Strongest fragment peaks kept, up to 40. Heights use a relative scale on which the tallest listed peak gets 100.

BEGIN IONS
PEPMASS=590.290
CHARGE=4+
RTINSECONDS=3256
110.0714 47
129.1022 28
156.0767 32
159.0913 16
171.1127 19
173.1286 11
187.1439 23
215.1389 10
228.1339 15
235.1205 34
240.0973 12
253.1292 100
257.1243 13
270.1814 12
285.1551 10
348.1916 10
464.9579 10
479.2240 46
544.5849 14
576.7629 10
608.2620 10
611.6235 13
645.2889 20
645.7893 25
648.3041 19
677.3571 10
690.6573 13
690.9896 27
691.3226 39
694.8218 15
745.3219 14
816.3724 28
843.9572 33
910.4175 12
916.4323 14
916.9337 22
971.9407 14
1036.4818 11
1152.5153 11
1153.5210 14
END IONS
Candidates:
1. LGVQ(deam)QSLGWVHYMIHEPEPH	35%
2. LGVQQ(deam)SLGWVHYMIHEPEPH	35%
3. LGVQQSLGWVHYMIHEPEPH via the M+1 peak	30%
Source protein: Cyclin-dependent kinases regulatory subunit 2 (CKS2, P33552) | Precursor neutral mass: 2357.131 Da
Ions assigned (best match): 110.0714 immonium H | 156.0767 y1 | 159.0913 immonium W | 171.1127 b2 | 235.1205 y2-H2O | 253.1292 y2 | 270.1814 b3 | 479.2240 y4 | 544.5849 y13+++ | 576.7629 y9++ | 608.2620 y5 | 645.2889 y10++ | 645.7893 y10++ isotope | 694.8218 y11++ | 745.3219 y6 | 816.3724 y13++ | 916.4323 y15++ | 916.9337 y15++ isotope | 971.9407 y16-NH3++ | 1152.5153 y9 | 1153.5210 y9 isotope

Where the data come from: The material is from Homo sapiens. Peptides were fragmented with HCD.